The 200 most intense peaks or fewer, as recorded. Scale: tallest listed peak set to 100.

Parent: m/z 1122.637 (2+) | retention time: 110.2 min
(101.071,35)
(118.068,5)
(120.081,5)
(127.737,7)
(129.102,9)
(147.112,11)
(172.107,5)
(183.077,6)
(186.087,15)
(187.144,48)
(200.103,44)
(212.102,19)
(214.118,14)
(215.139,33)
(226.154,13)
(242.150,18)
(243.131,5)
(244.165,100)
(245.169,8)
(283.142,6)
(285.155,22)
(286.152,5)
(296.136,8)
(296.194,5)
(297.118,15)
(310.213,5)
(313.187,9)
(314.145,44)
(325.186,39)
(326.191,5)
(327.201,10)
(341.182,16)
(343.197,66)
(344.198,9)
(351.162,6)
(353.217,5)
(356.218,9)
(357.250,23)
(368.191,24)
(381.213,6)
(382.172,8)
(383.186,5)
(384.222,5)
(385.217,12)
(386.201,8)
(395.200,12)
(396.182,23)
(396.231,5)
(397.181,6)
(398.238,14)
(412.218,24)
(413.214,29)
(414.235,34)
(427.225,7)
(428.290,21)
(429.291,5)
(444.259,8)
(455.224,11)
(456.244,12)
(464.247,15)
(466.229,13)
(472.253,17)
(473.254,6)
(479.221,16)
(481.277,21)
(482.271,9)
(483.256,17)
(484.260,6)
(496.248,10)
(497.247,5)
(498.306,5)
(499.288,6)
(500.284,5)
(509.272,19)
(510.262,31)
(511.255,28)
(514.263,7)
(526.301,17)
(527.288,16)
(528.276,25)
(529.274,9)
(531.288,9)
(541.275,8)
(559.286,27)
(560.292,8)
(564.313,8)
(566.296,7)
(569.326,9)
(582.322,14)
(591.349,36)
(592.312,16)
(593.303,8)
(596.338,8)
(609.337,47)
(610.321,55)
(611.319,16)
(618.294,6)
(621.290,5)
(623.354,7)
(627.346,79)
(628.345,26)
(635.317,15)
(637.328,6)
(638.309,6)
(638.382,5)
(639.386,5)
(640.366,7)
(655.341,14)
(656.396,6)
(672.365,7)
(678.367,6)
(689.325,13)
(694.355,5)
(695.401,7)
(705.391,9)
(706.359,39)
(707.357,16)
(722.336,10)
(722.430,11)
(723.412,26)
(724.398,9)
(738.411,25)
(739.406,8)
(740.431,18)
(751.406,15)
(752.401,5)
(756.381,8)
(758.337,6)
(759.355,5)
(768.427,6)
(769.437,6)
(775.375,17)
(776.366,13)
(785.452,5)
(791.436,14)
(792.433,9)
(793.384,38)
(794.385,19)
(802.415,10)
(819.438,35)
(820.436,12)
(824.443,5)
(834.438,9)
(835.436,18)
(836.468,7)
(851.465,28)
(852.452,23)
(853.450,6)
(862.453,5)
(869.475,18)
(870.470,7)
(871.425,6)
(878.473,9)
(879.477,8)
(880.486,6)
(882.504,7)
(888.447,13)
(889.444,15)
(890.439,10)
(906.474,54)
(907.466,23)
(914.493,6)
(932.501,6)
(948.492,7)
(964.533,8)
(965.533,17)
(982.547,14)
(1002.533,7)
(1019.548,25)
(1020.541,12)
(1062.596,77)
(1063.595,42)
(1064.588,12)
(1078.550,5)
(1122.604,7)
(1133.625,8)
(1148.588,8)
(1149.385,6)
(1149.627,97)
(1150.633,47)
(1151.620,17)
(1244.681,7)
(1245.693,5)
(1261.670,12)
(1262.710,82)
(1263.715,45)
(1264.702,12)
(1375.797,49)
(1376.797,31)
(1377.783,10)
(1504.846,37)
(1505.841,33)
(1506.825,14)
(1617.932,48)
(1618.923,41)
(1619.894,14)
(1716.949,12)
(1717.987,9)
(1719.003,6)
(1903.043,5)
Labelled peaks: 244.165 (y2); 1149.627 (y10); 1262.710 (y11); 627.346 (b6); 1062.596 (y9); 343.197 (b3); 610.321 (b6-17); 1375.797 (y12); 1617.932 (y14); 187.144 (a2); 609.337 (b6-18); 1150.633 (y10 isotope); 1263.715 (y11 isotope); 314.145 (int. QAN); 200.103 (int. QA); 1063.595 (y9 isotope); 1618.923 (y14 isotope); 325.186 (b3-18); 706.359 (int. PNLFYA); 1504.846 (y13); 591.349 (y5); 101.071 (imm(Q)); 414.235 (b4); 215.139 (b2); 1505.841 (y13 isotope); 510.262 (b5-18); 1376.797 (y12 isotope); 413.214 (int. QANV); 851.465 (b8-18); 511.255 (b5-17); 628.345 (b6 isotope); 528.276 (b5); 738.411 (y6); 412.218 (int. ISPN); 852.452 (b8-17); 357.250 (y3); 285.155 (int. ANV); 428.290 (y4); 212.102 (int. PN); 869.475 (b8); 242.150 (int. IQ); 740.431 (b7); 472.253 (int. PNLF); 707.357 (int. PNLFYA isotope); 611.319 (b6-17 isotope); 186.087 (int. AN); 635.317 (int. PNLFY); 398.238 (int. ANVL); 982.547 (b9); 214.118 (int. NV); 226.154 (y2-18); 456.244 (int. NVLE); 147.112 (y1); 327.201 (int. NVL); 344.198 (b3 isotope); 529.274 (b5 isotope); 313.187 (int. IQA); 356.218 (int. LEI); 129.102 (y1-18); 245.169 (y2 isotope); 623.354 (y11-17^2); 473.254 (int. PNLF isotope); 853.450 (b8-17 isotope); 243.131 (int. LE); 120.081 (imm(F)); 326.191 (b3-18 isotope); 500.284 (a5); 172.107 (int. QA-28); 429.291 (y4 isotope)
Leading candidate: TIQANVLEIISPNLFYALPK
Estimated confidence: 0.98
Lower-ranked matches: none in contention
Modified residues: none
Chemical formula: C106H170N24O29
Cleavages seen: 16 of 19
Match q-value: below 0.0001
Precursor neutral mass: 2243.259 Da
Residues the ladder does not order: T1-I2, P12-L14

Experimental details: Species: Homo sapiens. Recorded for this sample: strain: VCaP; material: prostate cancer cell line. The digest was prepared with trypsin. Instrument: Q Exactive Plus; fragmentation: HCD.